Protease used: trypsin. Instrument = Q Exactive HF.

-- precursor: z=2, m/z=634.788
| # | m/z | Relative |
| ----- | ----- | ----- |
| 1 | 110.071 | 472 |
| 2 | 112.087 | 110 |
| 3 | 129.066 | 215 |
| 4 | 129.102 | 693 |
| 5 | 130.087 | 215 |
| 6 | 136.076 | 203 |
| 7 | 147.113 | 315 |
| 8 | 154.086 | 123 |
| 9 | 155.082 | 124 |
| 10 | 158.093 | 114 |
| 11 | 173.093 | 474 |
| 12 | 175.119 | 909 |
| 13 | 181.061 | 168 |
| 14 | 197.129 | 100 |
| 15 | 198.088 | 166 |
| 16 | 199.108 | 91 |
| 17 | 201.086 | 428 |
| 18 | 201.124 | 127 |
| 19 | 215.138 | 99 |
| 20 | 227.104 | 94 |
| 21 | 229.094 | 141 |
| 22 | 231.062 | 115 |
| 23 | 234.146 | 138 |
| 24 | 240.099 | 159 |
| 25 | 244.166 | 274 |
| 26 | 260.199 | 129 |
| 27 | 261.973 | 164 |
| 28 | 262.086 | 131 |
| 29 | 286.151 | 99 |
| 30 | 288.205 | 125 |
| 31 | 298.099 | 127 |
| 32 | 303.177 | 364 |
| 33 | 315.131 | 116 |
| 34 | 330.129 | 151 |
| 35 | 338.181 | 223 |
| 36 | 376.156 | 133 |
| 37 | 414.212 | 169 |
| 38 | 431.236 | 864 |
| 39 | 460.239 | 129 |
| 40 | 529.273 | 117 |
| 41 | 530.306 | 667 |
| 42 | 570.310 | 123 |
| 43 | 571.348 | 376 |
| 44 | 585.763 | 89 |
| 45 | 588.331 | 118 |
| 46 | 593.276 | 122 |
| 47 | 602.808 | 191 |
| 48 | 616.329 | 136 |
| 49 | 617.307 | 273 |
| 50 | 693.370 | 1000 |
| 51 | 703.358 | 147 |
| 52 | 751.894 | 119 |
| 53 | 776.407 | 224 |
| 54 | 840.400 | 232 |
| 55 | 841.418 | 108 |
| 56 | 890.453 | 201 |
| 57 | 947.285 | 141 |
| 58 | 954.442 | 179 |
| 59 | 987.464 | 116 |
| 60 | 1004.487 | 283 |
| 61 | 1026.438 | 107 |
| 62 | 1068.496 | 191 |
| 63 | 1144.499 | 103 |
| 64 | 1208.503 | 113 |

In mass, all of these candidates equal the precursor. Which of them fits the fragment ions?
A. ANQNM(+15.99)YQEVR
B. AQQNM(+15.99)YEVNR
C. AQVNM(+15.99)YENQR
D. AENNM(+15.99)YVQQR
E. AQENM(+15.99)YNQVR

Answer: D (AENNM(+15.99)YVQQR).

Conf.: very strong, 99%
Peak assignments: 112.087 is imm. R-17, 136.076 is imm. Y, 158.093 is y1-17, 173.093 is a2, 175.119 is y1, 201.086 is b2, 229.094 is int NN, 262.086 is int NM(+15.99), 286.151 is y2-17, 298.099 is b3-17, 303.177 is y2, 315.131 is b3, 414.212 is y3-17, 431.236 is y3, 530.306 is y4, 693.370 is y5, 776.407 is y6-64, 840.400 is y6, 890.453 is y7-64, 954.442 is y7, 1004.487 is y8-64, 1068.496 is y8